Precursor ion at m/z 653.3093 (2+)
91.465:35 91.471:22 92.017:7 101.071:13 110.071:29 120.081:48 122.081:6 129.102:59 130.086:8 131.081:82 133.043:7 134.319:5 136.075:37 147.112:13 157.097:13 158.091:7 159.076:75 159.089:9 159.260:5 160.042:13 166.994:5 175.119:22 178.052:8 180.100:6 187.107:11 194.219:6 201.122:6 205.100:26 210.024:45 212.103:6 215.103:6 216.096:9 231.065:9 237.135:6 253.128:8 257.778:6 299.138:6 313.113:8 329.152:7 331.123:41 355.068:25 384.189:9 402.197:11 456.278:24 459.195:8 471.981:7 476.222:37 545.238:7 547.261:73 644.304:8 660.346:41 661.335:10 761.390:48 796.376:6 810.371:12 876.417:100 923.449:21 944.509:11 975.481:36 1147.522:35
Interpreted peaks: {"120.081": "F immonium", "131.081": "a2", "158.091": "y1-NH3", "159.076": "b2", "175.119": "y1", "187.107": "int. DV-CO", "215.103": "int. DV", "216.096": "b3", "313.113": "b4-H2O", "329.152": "y3", "331.123": "b4", "459.195": "y4-NH3", "476.222": "y4", "547.261": "y5", "644.304": "p-H2O^2", "660.346": "y6", "761.390": "y7", "876.417": "y8", "975.481": "y9", "1147.522": "y11"}
Putative peptide: SAGDVDTLAFD(-18.01)GR
Probability correct: 0.85
Next best: none of these [0.15]
Molecular formula: C55H84N16O21 | Bonds covered: 10 of 12 | Protein match: Agrin (AGRN, O00468) | Protein's organism: Homo sapiens | Measured neutral mass: 1304.604 Da | Residues the ladder does not order: S1-A2, D11-G12

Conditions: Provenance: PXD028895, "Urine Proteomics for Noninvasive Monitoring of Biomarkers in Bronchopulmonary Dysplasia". Organism: Homo sapiens. 50 µL urine processed by MStern Blotting (PVDF membrane-based 96-well digestion); LC-MS/MS on Q Exactive with data-dependent acquisition. Sample conditions: material: urine; time: within 72 hours of birth; extract: MStern Blotting tryptic digest. The protease used was trypsin. The peptide ions were fragmented by HCD; the mass spectrometer was Q Exactive.